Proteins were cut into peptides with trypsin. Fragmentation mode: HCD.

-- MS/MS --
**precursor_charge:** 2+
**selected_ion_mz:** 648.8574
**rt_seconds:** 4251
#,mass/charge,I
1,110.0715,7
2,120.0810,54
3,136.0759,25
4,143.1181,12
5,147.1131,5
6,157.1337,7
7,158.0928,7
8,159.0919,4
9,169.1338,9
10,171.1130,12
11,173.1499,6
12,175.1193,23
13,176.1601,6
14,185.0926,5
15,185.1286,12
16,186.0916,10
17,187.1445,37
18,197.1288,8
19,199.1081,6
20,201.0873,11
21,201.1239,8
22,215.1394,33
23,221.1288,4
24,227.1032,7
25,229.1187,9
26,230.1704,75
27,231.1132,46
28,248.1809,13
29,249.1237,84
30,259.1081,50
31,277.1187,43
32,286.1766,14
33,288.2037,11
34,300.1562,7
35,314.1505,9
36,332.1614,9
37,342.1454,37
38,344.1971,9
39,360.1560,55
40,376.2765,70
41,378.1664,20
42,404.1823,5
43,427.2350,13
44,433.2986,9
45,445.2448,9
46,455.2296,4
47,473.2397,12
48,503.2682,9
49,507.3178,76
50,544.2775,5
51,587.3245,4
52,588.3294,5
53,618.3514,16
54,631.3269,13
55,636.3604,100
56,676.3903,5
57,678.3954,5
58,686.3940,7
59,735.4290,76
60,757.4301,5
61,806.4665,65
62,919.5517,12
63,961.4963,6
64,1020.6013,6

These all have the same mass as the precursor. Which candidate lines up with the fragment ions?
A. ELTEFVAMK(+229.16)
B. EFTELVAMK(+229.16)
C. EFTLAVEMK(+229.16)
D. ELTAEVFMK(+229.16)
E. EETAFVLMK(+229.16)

C.

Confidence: very strong
Fragment assignments: 636.3604 (y(3)), 249.1237 (a(2)), 507.3178 (y(2)), 735.4290 (y(4)), 230.1704 (intact tag), 376.2765 (y(1)), 806.4665 (y(5)), 360.1560 (b(3)-H2O), 120.0810 (imm(F)), 259.1081 (b(2)-H2O), 277.1187 (b(2)), 187.1445 (internal-TL-CO), 215.1394 (internal-TL), 378.1664 (b(3)), 618.3514 (y(3)-H2O), 286.1766 (internal-TLA), 919.5517 (y(6)), 473.2397 (b(4)-H2O), 143.1181 (internal-AV-CO), 171.1130 (internal-AV), 185.1286 (internal-LA), 229.1187 (internal-VE), 201.1239 (internal-VE-CO), 197.1288 (internal-TL-H2O), 300.1562 (internal-AVE), 157.1337 (internal-LA-CO), 1020.6013 (y(7)), 544.2775 (b(5)-H2O)